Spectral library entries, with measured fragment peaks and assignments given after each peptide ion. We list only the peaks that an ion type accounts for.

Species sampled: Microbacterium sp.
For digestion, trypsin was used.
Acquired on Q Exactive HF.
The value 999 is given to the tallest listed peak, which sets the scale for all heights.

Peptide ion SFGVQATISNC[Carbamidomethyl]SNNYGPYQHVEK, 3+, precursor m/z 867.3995
(200.103,70) internal QA
(202.083,39) internal SN
(207.113,999) a2
(228.134,43) internal VQ
(235.108,476) b2
(237.134,46) internal HV
(258.145,77) y2-H2O
(274.119,40) b3-H2O
(276.154,100) y2
(285.156,119) internal GVQ
(292.129,767) b3
(362.112,47) internal SNC[Carbamidomethyl]
(363.202,243) a4
(375.223,83) y3
(391.197,130) b4
(512.282,181) y4
(640.344,72) y5
(786.411,22) b8-H2O
(900.455,184) y7
(957.480,411) y8
(1120.539,139) y9
(1234.584,93) y10
(1348.623,51) y11
(1435.670,75) y12
(1595.691,48) y13
(1596.682,61) y13+i
(1709.728,26) y14
How sure: 99%

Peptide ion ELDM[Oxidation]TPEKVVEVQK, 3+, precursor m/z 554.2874
(129.103,999) y1-H2O
(130.087,212) y1-NH3
(147.113,403) y1
(215.139,645) a2
(225.124,221) b2-H2O
(227.103,239) internal PE
(229.118,66) internal LD
(257.161,160) y2-H2O
(258.145,229) y2-NH3
(263.070,326) internal DM[Oxidation]
(275.172,158) y2
(340.151,183) b3-H2O
(355.198,210) internal PEK
(364.120,71) internal DM[Oxidation]T
(374.242,276) y3
(487.189,64) b4-H2O
(503.284,294) y4
(588.237,66) b5-H2O
(602.346,344) y5
(701.420,250) y6
(829.513,70) y7
(1055.617,169) y9
How sure: 99%